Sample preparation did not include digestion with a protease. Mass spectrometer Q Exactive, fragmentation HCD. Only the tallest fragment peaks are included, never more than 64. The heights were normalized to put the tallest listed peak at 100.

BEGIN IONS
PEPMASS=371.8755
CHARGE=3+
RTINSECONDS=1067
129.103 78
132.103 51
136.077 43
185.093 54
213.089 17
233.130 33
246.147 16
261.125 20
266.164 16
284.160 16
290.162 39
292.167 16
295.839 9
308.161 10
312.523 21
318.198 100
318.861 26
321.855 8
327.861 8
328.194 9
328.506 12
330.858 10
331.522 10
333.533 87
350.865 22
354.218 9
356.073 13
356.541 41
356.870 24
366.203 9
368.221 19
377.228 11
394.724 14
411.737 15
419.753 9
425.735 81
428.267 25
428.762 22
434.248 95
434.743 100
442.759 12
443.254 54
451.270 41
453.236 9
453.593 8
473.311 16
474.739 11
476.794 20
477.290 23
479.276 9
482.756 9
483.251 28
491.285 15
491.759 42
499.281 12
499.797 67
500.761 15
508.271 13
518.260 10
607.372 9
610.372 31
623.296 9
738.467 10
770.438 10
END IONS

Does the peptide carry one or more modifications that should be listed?
None to report.

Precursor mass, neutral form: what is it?
Using (m/z − 1.00728) × 3, the mass is 1112.605 Da.

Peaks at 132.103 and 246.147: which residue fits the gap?
The spacing of 114.044 matches asparagine (N), whose residue mass is 114.043.

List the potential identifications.
DPYKHKVNI (99%)

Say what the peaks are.
ion	m/z
y1	132.10
immonium Y	136.08
a2	185.09
b2	213.09
y2	246.15
y8+++	333.53
precursor-NH3+++	366.20
b7-H2O++	425.74
b7++	434.74
y7-NH3++	442.76
y7++	451.27
y4	473.31
internal-HKVN	479.28
b8-H2O++	482.76
b8-NH3++	483.25
y8-NH3++	491.29
b8++	491.76
y8++	499.80
y5	610.37
b5-H2O	623.30
y6	738.47